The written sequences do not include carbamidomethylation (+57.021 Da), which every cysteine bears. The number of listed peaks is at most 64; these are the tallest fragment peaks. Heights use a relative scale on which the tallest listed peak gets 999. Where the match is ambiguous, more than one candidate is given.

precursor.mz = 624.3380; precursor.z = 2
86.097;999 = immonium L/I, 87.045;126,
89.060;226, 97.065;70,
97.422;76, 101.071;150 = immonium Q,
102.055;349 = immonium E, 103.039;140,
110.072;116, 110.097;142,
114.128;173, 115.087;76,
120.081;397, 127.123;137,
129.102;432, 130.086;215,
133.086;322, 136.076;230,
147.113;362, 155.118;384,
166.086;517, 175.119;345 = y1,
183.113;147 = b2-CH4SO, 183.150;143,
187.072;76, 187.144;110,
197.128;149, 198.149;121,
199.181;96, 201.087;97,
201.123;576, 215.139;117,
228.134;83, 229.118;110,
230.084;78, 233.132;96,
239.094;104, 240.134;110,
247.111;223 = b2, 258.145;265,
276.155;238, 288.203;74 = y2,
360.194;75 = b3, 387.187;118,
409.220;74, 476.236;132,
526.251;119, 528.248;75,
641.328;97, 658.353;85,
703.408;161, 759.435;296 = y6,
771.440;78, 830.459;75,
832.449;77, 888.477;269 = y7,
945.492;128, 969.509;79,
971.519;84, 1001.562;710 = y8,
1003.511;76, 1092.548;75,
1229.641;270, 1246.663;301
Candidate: VM(+15.99)LETQELLR
Probability correct: 99%
Chemical formula: C53H94N14O18S | Intensity explained: 29% | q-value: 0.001 | Precursor neutral mass: 1246.661 Da | Stretches of unproven order: V1-M2, T5-L8

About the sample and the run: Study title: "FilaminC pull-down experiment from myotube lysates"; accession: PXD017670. Species in the dataset: Homo sapiens and Mus musculus. Recorded for this sample: strain: C2 myotubes; material: myotube lysate pull-down eluate (gel band). The peptides result from digestion with trypsin. The mass spectrometer was Q Exactive. The peak lists were processed by MaxQuant, which moves fragments of known charge to their 1+ m/z.